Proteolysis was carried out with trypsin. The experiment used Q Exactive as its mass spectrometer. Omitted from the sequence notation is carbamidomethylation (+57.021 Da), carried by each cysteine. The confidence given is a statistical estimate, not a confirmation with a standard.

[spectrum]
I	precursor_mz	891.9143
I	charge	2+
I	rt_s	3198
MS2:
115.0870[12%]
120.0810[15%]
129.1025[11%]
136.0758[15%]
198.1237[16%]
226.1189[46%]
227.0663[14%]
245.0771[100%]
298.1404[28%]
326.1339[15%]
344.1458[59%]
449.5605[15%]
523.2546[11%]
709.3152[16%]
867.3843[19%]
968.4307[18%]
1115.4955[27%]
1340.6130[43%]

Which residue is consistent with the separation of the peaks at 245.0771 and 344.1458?
The observed gap, 99.0687, agrees with the residue mass of valine (V), 99.0684.

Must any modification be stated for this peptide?
No, none.

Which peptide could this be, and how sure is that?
{"EDVVPQFTSAGENFDK": "99%"}

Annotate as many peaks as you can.
245.0771 b(2) | 344.1458 b(3) | 226.1189 int(PQ) | 1340.6130 y(12) | 1115.4955 y(10) | 867.3843 y(8) | 968.4307 y(9) | 709.3152 y(6) | 198.1237 int(PQ-CO) | 120.0810 immonium F | 326.1339 b(3)-H2O | 227.0663 b(2)-H2O | 129.1025 y(1)-H2O | 523.2546 y(4)